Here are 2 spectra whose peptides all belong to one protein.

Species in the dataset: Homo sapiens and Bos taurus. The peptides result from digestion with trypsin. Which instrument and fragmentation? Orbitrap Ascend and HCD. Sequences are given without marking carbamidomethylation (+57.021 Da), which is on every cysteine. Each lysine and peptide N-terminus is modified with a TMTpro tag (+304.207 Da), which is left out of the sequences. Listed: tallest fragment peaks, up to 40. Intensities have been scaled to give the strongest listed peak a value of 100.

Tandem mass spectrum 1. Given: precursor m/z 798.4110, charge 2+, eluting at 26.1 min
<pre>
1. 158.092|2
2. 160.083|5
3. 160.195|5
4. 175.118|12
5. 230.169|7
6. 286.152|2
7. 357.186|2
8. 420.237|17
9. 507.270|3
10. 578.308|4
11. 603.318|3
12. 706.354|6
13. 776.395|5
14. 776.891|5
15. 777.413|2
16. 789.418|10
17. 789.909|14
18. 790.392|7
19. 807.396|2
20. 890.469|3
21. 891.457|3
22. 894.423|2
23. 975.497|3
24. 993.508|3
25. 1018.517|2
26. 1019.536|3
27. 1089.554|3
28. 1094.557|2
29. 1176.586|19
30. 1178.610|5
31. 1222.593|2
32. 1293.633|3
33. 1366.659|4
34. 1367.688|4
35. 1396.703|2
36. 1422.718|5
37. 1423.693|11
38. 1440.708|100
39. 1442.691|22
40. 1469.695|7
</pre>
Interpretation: DSAQTSVTQAQR
Estimated probability: 0.99
Could also be: -
Peak identities:
- y1, 175.12
- y5, 603.32
- y7, 789.42
- y8, 890.47
- y9, 1018.52
- y10, 1089.55
- y11, 1176.59
- b1, 420.24
- b2, 507.27
- b3, 578.31
- b4, 706.35
- b7, 993.51
- b8, 1094.56
- b10, 1293.63
- y1-NH3, 158.09
- y2-NH3, 286.15
- y3-NH3, 357.19
- b5-NH3, 790.39
- b7-H2O, 975.50
- parent-NH3++, 789.91

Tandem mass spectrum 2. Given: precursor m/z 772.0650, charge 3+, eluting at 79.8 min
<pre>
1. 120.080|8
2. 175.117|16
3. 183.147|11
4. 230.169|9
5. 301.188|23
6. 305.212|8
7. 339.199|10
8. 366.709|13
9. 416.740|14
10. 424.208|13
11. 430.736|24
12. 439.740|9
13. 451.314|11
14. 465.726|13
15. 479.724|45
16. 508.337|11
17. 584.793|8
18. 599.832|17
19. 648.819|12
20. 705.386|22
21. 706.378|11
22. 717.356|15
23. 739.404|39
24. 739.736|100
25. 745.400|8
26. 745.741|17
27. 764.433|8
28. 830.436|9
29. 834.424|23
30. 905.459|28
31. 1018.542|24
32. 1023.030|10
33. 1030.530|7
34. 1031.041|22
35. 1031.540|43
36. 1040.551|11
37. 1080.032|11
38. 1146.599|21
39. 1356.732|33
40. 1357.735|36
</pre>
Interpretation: RAS(ph)MQPIQIAEGTGITTR
Estimated probability: 0.99
Could also be: -
Peak identities:
- y1, 175.12
- y7, 705.39
- y8, 834.42
- y9, 905.46
- y10, 1018.54
- y11, 1146.60
- y13, 1356.73
- b5++, 479.72
- b7++, 584.79
- b8++, 648.82
- b3-H3PO4++, 301.19
- b4-H3PO4++, 366.71
- b5-H3PO4++, 430.74
- b8-H3PO4++, 599.83
- parent-H3PO4+++, 739.40
- int. QPI, 339.20
- whole tag, 305.21
- parent-H3PO4+++ isotope, 739.74
- y13 isotope, 1357.74

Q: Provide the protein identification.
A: Nuclear mitotic apparatus protein 1 (NUMA1, Q14980, Homo sapiens).